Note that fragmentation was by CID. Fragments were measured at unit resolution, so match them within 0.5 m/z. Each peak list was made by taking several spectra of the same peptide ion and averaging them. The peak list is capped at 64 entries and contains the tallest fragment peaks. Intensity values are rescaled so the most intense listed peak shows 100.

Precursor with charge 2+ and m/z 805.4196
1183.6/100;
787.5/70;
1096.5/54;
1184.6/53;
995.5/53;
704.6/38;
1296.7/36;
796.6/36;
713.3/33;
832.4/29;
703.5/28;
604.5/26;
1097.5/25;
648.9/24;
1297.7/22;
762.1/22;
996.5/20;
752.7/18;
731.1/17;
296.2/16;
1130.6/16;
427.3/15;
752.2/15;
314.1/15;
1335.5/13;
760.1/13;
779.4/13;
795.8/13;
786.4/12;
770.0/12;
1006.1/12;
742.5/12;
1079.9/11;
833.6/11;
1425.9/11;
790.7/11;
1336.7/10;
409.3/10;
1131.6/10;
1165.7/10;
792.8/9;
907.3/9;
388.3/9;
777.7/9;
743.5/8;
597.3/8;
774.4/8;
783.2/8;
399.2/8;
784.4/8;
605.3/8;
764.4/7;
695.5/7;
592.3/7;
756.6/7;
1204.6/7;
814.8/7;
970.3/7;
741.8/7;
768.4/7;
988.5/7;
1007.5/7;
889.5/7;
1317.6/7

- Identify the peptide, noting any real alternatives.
  SPELSTYEVSELKK (prob. 0.99)

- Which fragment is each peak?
  b3-H2O: 296.2
b3: 314.1
y3: 388.3
a4: 399.2
b4-H2O: 409.3
b4: 427.3
y10²⁺: 592.3
b6-H2O: 597.3
y5: 604.5
y11²⁺: 648.9
y6: 703.5
y12-H2O²⁺: 704.6
y12²⁺: 713.3
y13²⁺: 762.1
precursor-H2O²⁺: 796.6
y7: 832.4
y7 13C: 833.6
b8-H2O: 889.5
b8: 907.3
b9-H2O: 988.5
y8: 995.5
y8 13C: 996.5
y9: 1096.5
y9 13C: 1097.5
y10: 1183.6
y10 13C: 1184.6
b11-H2O: 1204.6
y11: 1296.7
y11 13C: 1297.7
b12-H2O: 1317.6
b12: 1335.5
b12 13C: 1336.7
y12: 1425.9